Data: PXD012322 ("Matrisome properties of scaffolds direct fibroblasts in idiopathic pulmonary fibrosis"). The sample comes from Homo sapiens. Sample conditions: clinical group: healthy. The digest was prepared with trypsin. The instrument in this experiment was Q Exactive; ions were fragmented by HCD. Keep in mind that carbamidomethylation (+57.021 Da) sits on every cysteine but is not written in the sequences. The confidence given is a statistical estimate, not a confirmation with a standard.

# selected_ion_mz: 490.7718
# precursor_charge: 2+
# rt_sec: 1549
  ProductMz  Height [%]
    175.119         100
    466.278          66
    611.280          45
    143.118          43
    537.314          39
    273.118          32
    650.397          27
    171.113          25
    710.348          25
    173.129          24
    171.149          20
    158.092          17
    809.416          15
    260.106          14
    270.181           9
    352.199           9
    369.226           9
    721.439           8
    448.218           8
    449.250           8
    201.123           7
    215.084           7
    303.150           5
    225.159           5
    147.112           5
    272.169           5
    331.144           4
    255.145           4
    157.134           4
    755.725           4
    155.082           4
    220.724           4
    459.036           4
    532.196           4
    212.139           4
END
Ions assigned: [(175.119, "y1 +R"), (272.169, "y2 +P"), (369.226, "y3 +P"), (466.278, "y4 +P"), (537.314, "y5 +A"), (650.397, "y6 +L"), (721.439, "y7 +A"), (260.106, "b3 +GAM"), (331.144, "b4 +A"), (158.092, "y1-NH3"), (255.145, "y2-NH3"), (352.199, "y3-NH3"), (449.250, "y4-NH3"), (303.150, "a4")]
Best match: GAMALAPPPR (prob. 99%)
Modified residues: none
Molecular formula: C43H73N13O11S
Matched intensity: 52%
Residues whose order the peaks leave open: G1-M3